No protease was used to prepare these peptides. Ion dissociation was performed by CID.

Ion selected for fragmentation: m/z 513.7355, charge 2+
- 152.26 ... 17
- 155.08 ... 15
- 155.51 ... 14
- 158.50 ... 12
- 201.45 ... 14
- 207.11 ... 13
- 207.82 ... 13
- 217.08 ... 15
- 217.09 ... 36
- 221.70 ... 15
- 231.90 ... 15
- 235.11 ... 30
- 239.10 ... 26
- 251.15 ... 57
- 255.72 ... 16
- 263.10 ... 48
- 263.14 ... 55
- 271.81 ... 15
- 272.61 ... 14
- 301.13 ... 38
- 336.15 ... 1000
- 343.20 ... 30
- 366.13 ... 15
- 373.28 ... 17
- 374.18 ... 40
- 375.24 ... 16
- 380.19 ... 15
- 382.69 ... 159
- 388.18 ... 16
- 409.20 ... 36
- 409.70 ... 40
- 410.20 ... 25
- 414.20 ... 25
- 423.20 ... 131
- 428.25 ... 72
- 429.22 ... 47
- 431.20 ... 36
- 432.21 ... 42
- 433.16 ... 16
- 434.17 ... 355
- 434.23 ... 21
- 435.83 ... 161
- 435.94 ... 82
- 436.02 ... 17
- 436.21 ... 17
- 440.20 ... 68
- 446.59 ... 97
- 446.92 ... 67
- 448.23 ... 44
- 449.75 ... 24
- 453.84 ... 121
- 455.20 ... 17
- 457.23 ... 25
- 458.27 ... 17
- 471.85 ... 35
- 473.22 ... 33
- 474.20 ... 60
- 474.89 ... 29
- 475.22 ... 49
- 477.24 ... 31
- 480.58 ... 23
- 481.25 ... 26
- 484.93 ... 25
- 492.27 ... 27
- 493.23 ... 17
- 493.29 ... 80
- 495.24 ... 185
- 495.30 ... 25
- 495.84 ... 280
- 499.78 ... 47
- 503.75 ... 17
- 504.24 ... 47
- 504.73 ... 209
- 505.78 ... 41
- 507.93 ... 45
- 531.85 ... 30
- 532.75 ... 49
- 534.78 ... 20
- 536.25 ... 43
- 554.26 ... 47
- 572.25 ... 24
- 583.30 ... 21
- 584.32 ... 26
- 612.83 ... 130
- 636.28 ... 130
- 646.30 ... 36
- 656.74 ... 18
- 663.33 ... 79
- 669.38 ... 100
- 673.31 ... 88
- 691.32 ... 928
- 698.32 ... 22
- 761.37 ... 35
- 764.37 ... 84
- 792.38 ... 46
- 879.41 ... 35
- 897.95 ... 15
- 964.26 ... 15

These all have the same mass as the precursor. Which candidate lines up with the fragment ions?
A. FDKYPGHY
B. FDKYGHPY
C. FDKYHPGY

Chosen: C (FDKYHPGY).

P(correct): 99%
Fragment assignments: 239.10 [y2] | 336.15 [y3] | 473.22 [y4] | 636.28 [y5] | 764.37 [y6] | 382.69 [y6^2] | 879.41 [y7] | 440.20 [y7^2] | 263.10 [b2] | 554.26 [b4] | 691.32 [b5] | 423.20 [b7^2] | 455.20 [y4-H2O] | 431.20 [y7-H2O^2] | 374.18 [b3-NH3] | 536.25 [b4-H2O] | 673.31 [b5-H2O] | 414.20 [b7-H2O^2] | 235.11 [a2] | 504.73 [prec-H2O^2] | 301.13 [YH internal] | 429.22 [KYH internal]